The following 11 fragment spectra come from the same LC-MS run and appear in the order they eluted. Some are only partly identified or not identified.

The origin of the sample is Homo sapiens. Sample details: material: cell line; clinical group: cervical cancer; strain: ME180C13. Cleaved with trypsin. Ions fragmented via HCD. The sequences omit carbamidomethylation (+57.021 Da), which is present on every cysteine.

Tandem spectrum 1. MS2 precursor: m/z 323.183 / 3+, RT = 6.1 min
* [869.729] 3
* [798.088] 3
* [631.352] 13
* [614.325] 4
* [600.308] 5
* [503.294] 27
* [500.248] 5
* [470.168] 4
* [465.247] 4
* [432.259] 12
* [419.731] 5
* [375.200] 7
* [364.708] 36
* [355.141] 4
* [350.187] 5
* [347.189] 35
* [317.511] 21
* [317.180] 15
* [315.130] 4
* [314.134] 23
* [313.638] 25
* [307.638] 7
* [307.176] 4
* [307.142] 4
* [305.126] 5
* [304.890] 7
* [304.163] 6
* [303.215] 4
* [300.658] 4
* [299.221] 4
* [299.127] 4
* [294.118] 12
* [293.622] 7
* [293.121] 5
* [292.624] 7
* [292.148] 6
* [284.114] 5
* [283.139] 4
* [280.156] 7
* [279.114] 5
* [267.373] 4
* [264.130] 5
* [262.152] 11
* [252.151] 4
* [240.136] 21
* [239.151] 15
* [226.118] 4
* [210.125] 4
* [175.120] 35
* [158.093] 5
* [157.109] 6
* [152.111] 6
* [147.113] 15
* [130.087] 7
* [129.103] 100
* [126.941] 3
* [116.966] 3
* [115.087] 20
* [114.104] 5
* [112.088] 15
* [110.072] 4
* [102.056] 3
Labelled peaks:
147.113,y1 +K
303.215,y2 +R
152.111,y2++
432.259,y3 +E
503.294,y4 +A
252.151,y4++
631.352,y5 +Q
364.708,y6++ +P
240.136,b2 +[-17.0265]-QK
465.247,b4 +PQ
129.103,y1-H2O
130.087,y1-NH3
614.325,y5-NH3
307.176,y5-H2O++
317.180,parent-H2O+++
317.511,parent-NH3+++
102.056,imm(E)
112.088,imm(R-NH3)
Likeliest peptide: [-17.0265]-QKPQAERK
Match probability: 0.99
Modified residues: cyclisation to pyroglutamate on the N-terminus
Chemical formula: C41H70N14O13

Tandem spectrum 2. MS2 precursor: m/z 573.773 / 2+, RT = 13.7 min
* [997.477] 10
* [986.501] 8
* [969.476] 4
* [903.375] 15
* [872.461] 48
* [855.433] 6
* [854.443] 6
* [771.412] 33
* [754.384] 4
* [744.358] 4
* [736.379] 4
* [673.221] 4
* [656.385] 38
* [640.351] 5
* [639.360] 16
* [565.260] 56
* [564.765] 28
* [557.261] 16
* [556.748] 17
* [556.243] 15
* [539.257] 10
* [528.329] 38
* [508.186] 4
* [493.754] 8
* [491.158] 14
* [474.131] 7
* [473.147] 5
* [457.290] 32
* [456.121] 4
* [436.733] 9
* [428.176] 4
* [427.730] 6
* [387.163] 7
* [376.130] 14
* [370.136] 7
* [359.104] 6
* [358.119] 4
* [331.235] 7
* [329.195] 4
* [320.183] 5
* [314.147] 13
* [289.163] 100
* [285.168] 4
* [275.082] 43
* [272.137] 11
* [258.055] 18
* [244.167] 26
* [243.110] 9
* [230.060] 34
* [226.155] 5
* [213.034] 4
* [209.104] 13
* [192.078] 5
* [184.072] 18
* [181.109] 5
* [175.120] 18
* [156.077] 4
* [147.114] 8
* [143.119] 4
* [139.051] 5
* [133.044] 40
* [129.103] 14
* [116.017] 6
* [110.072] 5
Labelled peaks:
147.114,y1 +K
244.167,y2 +P
457.290,y4 +GR
528.329,y5 +A
656.385,y6 +Q
771.412,y7 +D
872.461,y8 +T
436.733,y8++
986.501,y9 +N
493.754,y9++
275.082,b2 +CN
376.130,b3 +T
491.158,b4 +D
903.375,b8
129.103,y1-H2O
226.155,y2-H2O
639.360,y6-NH3
320.183,y6-NH3++
754.384,y7-NH3
854.443,y8-H2O
855.433,y8-NH3
427.730,y8-H2O++
969.476,y9-NH3
258.055,b2-NH3
358.119,b3-H2O
359.104,b3-NH3
473.147,b4-H2O
474.131,b4-NH3
673.221,b6-NH3
133.044,a1
564.765,parent-H2O++
565.260,parent-NH3++
285.168,AGR internal
Likeliest peptide: CNTDQAGRPK
Match probability: 0.99
Modified residues: only the fixed ones
Chemical formula: C44H75N17O17S

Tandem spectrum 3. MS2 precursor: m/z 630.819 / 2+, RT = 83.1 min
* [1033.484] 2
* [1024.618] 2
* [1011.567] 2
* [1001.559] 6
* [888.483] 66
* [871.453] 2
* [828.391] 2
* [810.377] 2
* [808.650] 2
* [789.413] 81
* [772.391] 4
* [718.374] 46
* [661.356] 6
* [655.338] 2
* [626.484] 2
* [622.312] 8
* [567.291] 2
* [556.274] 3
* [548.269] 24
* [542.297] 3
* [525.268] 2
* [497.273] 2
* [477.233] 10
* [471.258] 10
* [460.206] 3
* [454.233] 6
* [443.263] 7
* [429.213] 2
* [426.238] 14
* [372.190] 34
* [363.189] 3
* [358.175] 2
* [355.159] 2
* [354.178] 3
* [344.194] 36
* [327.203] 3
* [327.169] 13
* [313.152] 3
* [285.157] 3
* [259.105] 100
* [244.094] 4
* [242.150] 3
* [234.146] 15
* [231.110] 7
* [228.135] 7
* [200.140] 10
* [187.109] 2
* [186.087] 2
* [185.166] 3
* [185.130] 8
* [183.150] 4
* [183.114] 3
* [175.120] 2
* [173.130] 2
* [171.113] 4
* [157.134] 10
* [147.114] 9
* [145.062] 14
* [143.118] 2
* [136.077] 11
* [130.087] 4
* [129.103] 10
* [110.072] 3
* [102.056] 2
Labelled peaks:
147.114,y1 +K
234.146,y2 +S
363.189,y3 +E
477.233,y4 +N
548.269,y5 +A
661.356,y6 +I
718.374,y7 +G
789.413,y8 +A
888.483,y9 +V
1001.559,y10 +I
145.062,b2 +SG
259.105,b3 +N
372.190,b4 +I
471.258,b5 +V
542.297,b6 +A
129.103,y1-H2O
130.087,y1-NH3
460.206,y4-NH3
772.391,y8-NH3
871.453,y9-NH3
354.178,b4-H2O
355.159,b4-NH3
454.233,b5-NH3
525.268,b6-NH3
231.110,a3
344.194,a4
443.263,a5
143.118,VA-CO internal
157.134,IA-CO internal
171.113,VA internal
185.130,IA internal
186.087,AN internal
200.140,NI-CO internal
228.135,NI internal
242.150,AGI internal
244.094,NE internal
285.157,GNI internal
327.203,NIV internal
102.056,imm(E)
Likeliest peptide: SGNIVAGIANESK with an M+1 precursor
Match probability: 0.90
Modified residues: none
Chemical formula: C52H90N16O20

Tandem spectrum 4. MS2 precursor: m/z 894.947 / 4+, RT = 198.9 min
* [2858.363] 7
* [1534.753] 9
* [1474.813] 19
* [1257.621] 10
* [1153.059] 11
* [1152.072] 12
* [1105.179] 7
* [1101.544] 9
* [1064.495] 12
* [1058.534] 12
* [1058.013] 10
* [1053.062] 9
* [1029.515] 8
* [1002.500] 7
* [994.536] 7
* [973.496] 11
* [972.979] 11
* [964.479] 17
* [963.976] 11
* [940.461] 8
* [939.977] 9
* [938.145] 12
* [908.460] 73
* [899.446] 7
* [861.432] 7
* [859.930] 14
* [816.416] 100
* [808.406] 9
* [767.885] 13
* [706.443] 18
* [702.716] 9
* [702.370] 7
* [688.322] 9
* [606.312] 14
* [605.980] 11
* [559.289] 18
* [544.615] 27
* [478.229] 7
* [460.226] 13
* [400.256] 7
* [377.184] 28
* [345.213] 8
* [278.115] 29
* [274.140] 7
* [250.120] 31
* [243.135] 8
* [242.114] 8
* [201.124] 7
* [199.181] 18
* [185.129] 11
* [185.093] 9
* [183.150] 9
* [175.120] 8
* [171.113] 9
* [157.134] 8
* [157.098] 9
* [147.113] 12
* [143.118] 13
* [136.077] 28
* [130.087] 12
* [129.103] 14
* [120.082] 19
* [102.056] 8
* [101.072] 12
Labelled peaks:
147.113,y1 +K
1534.753,y13
767.885,y13++
816.416,y14++ +P
544.615,y14+++
859.930,y15++ +S
908.460,y16++ +P
605.980,y16+++
972.979,y17++ +E
1029.515,y18++ +L
1058.013,y19++ +G
1101.544,y20++ +S
1152.072,y21++ +T
278.115,b2 +NY
377.184,b3 +V
478.229,b4 +T
1064.495,b9
129.103,y1-H2O
130.087,y1-NH3
400.256,y4-H2O
201.124,y4-NH3++
899.446,y16-H2O++
963.976,y17-H2O++
964.479,y17-NH3++
460.226,b4-H2O
559.289,b5-H2O
250.120,a2
143.118,GL-CO internal
157.098,PS-CO internal
171.113,GL internal
185.093,PS internal
243.135,LE internal
101.072,imm(Q)
102.056,imm(E)
136.077,imm(Y)
606.312,y16+++ isotope
Likeliest peptide: NYVTVMQNNPLTSGLEPSPPQCDYIRPSLTGK
Match probability: 0.90
Modified residues: only the fixed ones
Chemical formula: C155H246N42O51S2

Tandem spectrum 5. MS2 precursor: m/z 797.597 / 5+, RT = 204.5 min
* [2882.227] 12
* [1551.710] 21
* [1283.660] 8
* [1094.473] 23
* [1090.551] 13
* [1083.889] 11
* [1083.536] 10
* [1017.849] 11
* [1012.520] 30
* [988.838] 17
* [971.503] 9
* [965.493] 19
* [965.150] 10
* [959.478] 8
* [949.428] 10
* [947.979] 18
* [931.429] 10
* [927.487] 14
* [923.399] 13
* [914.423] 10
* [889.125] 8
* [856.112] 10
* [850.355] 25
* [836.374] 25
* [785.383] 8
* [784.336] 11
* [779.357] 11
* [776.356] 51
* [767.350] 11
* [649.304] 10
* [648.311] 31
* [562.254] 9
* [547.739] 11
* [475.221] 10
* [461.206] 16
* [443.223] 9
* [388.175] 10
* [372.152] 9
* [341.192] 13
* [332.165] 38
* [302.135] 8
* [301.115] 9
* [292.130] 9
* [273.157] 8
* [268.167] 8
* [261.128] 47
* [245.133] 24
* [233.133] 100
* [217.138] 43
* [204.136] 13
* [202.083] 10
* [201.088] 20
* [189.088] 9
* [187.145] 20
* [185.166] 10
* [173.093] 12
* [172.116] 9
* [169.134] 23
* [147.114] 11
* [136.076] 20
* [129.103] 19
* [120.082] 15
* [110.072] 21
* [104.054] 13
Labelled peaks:
147.114,y1 +K
204.136,y2 +G
341.192,y3 +H
648.311,y6 +GSY
779.357,y7 +M
836.374,y8 +G
923.399,y9 +S
1094.473,y11 +GN
547.739,y11++
1551.710,y16
776.356,y16++
965.150,y28+++
988.838,y29+++ +A
1012.520,y30+++ +A
1083.536,y33+++ +GGV
261.128,b2 +M[+15.9949]I
332.165,b3 +A
461.206,b4 +E
562.254,b5 +T
850.355,b9
949.428,b10 +V
129.103,y1-H2O
767.350,y16-H2O++
268.167,b3-CH4SO
931.429,b10-H2O
233.133,a2
173.093,AE-CO internal
189.088,TS internal
201.088,AE internal
202.083,NS internal
301.115,AND internal
302.135,AET internal
372.152,AAND internal
104.054,imm(M)
110.072,imm(H)
120.082,imm(F)
136.076,imm(Y)
965.493,y28+++ isotope
Likeliest peptide: M[+15.9949]IAETSSGGVAANDVIVHITLHSLPFGGVGNSGMGSYHGK
Match probability: 0.90
Modified residues: oxidation on M1
Chemical formula: C172H271N49O56S2

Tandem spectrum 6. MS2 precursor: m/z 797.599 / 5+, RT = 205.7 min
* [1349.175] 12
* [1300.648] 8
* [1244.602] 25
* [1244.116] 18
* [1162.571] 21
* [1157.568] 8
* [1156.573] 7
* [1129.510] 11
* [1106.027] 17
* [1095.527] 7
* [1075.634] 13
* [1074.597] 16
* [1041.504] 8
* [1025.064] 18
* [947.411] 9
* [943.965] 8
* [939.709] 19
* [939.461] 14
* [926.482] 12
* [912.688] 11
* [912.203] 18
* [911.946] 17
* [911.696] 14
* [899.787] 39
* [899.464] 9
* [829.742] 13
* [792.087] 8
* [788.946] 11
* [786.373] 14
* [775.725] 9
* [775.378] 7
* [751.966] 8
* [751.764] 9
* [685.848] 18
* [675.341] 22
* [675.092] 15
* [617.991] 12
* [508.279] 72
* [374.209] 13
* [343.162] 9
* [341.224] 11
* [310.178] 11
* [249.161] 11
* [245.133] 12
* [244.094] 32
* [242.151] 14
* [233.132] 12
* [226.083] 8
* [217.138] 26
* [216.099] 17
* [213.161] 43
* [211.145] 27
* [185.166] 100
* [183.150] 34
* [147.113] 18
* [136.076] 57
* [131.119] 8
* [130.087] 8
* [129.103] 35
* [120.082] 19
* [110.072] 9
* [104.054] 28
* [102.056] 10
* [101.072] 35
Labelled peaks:
147.113,y1 +K
310.178,y2 +Y
508.279,y4 +PT
786.373,y6 +YD
899.464,y7 +I
1129.510,y9 +DD
685.848,y11++ +IK
617.991,y15+++
1041.504,y17++ +DD
1106.027,y18++ +E
1162.571,y19++ +L
775.378,y19+++
1244.116,y20++ +Y
829.742,y20+++
1300.648,y21++ +L
1349.175,y22++ +P
899.787,y22+++
213.161,b2 +VL
341.224,b3 +Q
1156.573,b11
129.103,y1-H2O
130.087,y1-NH3
185.166,a2
183.150,PL-CO internal
211.145,PL internal
216.099,QN[+0.9840]-CO internal
242.151,LQ internal
244.094,QN[+0.9840] internal
374.209,PLY internal
101.072,imm(Q)
102.056,imm(E)
104.054,imm(M)
136.076,imm(Y)
1157.568,b11 isotope
Likeliest peptide: VLQN[+0.9840]GGDKLETMPLYLEDDIRPDIKDDIYDPTYK
Match probability: 0.85
Also possible: VLQNGGDKLETMPLYLEDDIRPDIKDDIYDPTYK with an M+1 precursor (0.10)
Modified residues: deamidation on N4
Chemical formula: C177H275N41O61S

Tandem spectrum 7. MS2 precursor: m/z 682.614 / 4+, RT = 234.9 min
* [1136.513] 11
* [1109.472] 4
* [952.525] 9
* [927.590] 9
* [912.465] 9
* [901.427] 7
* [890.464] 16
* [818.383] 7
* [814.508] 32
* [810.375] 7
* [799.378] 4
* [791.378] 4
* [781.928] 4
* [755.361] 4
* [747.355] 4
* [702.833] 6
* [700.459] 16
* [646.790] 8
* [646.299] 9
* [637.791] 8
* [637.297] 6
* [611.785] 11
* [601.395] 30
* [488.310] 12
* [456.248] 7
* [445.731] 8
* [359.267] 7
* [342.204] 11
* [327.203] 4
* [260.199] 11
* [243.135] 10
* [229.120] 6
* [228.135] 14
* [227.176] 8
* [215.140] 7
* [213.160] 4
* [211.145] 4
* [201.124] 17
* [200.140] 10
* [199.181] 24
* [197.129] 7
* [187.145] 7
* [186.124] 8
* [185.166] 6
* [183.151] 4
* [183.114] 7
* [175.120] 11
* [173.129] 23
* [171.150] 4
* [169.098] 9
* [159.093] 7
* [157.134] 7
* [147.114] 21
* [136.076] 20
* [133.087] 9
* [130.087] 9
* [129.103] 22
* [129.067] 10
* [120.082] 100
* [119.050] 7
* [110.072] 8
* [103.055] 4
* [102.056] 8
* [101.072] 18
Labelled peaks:
147.114,y1 +K
260.199,y2 +L
359.267,y3 +V
488.310,y4 +E
601.395,y5 +L
700.459,y6 +V
814.508,y7 +N
927.590,y8 +L
129.067,b2 +GA
1109.472,b11
611.785,b12++ +L
755.361,b15++ +SLS
129.103,y1-H2O
130.087,y1-NH3
646.299,b13-H2O++
646.790,b13-NH3++
702.833,b14-H2O++
818.383,b17-H2O++
101.072,a2
173.129,SI-CO internal
183.114,SI-H2O internal
185.166,VL-CO internal
200.140,NL-CO internal
201.124,SI internal
213.160,VL internal
215.140,LE-CO internal
228.135,NL internal
229.120,EV internal
243.135,LE internal
327.203,LNV internal
342.204,VLE internal
456.248,NVLE internal
102.056,imm(E)
110.072,imm(H)
120.082,imm(F)
Likeliest peptide: GASIAHCPNSNLSLSSGFLNVLEVLK
Match probability: 0.90
Modified residues: only the fixed ones
Chemical formula: C119H195N33O38S

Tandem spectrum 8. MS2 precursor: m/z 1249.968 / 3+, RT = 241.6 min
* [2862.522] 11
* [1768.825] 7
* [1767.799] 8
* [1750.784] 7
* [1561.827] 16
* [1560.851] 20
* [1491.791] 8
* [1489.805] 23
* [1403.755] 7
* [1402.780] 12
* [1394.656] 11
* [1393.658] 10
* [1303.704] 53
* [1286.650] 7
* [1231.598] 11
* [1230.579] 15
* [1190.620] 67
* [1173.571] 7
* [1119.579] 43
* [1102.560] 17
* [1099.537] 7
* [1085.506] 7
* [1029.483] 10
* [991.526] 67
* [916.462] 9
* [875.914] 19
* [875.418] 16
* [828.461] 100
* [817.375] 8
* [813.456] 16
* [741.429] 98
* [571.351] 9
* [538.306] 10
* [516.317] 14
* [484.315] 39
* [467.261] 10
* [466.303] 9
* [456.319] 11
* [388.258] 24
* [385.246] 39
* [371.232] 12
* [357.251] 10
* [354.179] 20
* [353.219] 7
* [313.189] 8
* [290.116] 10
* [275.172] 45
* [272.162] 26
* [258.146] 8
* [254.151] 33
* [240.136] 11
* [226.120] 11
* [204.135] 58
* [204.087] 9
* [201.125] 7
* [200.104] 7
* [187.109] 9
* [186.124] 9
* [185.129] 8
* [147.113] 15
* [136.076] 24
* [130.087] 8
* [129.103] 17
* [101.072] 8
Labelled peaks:
147.113,y1 +K
204.135,y2 +G
275.172,y3 +A
388.258,y4 +L
516.317,y5 +Q
741.429,y7 +PQ
828.461,y8 +S
991.526,y9 +Y
1119.579,y10 +Q
1190.620,y11 +A
1303.704,y12 +L
1402.780,y13 +V
1489.805,y14 +S
1560.851,y15 +A
272.162,b3 +ASL
385.246,b4 +L
484.315,b5 +V
571.351,b6 +S
813.456,b8 +NQ
1099.537,b11 +N[+0.9840]GN
1230.579,b12 +M
1393.658,b13 +Y
129.103,y1-H2O
130.087,y1-NH3
186.124,y2-H2O
187.109,y2-NH3
258.146,y3-NH3
371.232,y4-NH3
1102.560,y10-NH3
254.151,b3-H2O
466.303,b5-H2O
1750.784,b17-NH3
357.251,a4
456.319,a5
185.129,LA internal
200.104,AQ internal
201.125,SL internal
226.120,PQ internal
313.189,LAQ internal
354.179,PQQ internal
467.261,PQQL internal
101.072,imm(Q)
136.076,imm(Y)
1394.656,b13 isotope
Likeliest peptide: ASLLVSNQN[+0.9840]GNMYTSSVYGSLASVLAQYSPQQLAGK
Match probability: 0.80
Also possible: ASLLVSNQNGN[+0.9840]MYTSSVYGSLASVLAQYSPQQLAGK (0.15)

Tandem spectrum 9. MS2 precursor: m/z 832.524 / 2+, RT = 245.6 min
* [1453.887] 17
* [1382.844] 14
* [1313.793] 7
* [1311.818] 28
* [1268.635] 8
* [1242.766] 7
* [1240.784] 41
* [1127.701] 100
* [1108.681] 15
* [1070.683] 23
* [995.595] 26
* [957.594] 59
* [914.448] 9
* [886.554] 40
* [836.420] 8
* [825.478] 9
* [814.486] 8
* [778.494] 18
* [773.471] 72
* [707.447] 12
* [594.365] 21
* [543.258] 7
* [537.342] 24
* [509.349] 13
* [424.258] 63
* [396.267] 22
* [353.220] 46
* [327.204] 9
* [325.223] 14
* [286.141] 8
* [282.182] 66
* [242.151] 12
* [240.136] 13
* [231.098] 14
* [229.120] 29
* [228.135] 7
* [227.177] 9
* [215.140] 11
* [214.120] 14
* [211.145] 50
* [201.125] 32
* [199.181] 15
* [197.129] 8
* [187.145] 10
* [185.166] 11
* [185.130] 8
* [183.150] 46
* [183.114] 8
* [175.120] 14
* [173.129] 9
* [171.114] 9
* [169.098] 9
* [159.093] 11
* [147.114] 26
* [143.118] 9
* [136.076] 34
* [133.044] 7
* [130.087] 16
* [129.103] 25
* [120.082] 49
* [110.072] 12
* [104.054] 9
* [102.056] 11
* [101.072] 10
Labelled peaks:
175.120,y1 +R
773.471,y7
886.554,y8 +L
957.594,y9 +A
1070.683,y10 +L
1127.701,y11 +G
1240.784,y12 +L
1311.818,y13 +A
1453.887,y15 +AA
211.145,b2 +PL
282.182,b3 +A
353.220,b4 +A
424.258,b5 +A
537.342,b6 +L
594.365,b7 +G
707.447,b8 +L
778.494,b9 +A
183.150,a2
325.223,a4
509.349,a6
143.118,LG-CO internal
171.114,LG internal
185.130,LA internal
214.120,AAA internal
242.151,ALG internal
327.204,LAAA internal
120.082,imm(F)
Likeliest peptide: PLAAALGLALPGLALFR
Match probability: 0.99
Modified residues: none
Chemical formula: C80H134N20O18

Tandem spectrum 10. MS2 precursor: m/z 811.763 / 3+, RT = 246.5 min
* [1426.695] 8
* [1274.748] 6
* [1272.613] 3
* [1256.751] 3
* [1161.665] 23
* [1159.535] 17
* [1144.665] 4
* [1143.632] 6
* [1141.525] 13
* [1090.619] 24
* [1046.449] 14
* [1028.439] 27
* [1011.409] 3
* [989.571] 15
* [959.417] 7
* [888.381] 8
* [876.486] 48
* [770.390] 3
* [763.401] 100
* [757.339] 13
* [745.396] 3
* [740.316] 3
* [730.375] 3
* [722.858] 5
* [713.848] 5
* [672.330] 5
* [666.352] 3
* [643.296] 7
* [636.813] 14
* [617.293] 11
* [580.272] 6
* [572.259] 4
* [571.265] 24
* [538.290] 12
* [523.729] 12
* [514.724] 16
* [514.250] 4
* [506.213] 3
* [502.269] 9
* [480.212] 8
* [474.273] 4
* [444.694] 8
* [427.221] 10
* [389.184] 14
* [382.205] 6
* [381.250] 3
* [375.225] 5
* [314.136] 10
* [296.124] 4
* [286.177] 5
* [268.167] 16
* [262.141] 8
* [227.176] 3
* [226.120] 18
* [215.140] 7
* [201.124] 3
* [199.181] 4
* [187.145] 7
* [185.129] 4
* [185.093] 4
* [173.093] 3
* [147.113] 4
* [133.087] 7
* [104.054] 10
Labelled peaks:
147.113,y1 +K
262.141,y2 +D
375.225,y3 +L
538.290,y4 +Y
666.352,y5 +Q
763.401,y6 +P
382.205,y6++
876.486,y7 +I
989.571,y8 +I
1090.619,y9 +T
1161.665,y10 +A
1274.748,y11 +L
185.093,b2 +PS
314.136,b3 +E
427.221,b4 +L
514.250,b5 +S
643.296,b6 +E
757.339,b7 +N
888.381,b8 +M
959.417,b9 +A
1046.449,b10 +S
1159.535,b11 +L
1272.613,b12 +L
745.396,y6-H2O
296.124,b3-H2O
740.316,b7-NH3
1028.439,b10-H2O
1141.525,b11-H2O
1426.695,b14-H2O
173.093,AT internal
185.129,LA internal
187.145,TI-CO internal
199.181,LL-CO internal
201.124,LS internal
215.140,TI internal
226.120,PQ internal
227.176,LL internal
268.167,LAT-H2O internal
286.177,LAT internal
389.184,PQY internal
502.269,IPQY internal
617.293,PQYLD internal
104.054,imm(M)
Likeliest peptide: PSELSENMASLLATIIPQYLDK
Match probability: 0.99
Modified residues: none
Chemical formula: C108H177N25O36S

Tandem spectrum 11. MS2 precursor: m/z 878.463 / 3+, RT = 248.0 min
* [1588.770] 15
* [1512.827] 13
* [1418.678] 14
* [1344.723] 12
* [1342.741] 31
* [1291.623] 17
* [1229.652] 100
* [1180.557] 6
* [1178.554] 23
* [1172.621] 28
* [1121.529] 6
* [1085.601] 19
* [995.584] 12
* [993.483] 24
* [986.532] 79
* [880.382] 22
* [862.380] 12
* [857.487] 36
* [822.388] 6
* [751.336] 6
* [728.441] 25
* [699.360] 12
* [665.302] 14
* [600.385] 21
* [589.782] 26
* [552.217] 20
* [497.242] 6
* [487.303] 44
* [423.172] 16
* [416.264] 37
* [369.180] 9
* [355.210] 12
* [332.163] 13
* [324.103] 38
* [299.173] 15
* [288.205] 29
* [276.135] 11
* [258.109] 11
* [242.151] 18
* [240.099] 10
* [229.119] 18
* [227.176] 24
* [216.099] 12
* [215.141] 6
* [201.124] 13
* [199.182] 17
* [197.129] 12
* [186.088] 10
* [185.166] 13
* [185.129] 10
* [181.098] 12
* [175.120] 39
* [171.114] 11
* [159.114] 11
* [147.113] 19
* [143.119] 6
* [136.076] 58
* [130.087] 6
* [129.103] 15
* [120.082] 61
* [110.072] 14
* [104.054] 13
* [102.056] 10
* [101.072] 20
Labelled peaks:
175.120,y1 +R
288.205,y2 +L
416.264,y3 +Q
487.303,y4 +A
600.385,y5 +L
728.441,y6 +Q
857.487,y7 +E
986.532,y8 +E
1085.601,y9 +V
1172.621,y10 +S
1229.652,y11 +G
1342.741,y12 +I
1512.827,y14 +GL
324.103,b2 +YC
423.172,b3 +V
552.217,b4 +Q[+0.9840]
665.302,b5 +L
880.382,b7 +SQ
993.483,b8 +I
1121.529,b9 +Q
1178.554,b10 +G
862.380,b7-H2O
143.119,GL-CO internal
171.114,GL internal
185.129,LA internal
186.088,QG internal
199.182,LI-CO internal
201.124,LS internal
216.099,SQ internal
227.176,LI internal
229.119,VQ[+0.9840] internal
240.099,EQ-H2O internal
242.151,QI internal
258.109,EQ internal
299.173,IQG internal
101.072,imm(Q)
102.056,imm(E)
136.076,imm(Y)
Likeliest peptide: YCVQ[+0.9840]LSQIQGLIGSVEEQLAQLR
Match probability: 0.98
Modified residues: deamidation on Q4
Chemical formula: C114H189N31O38S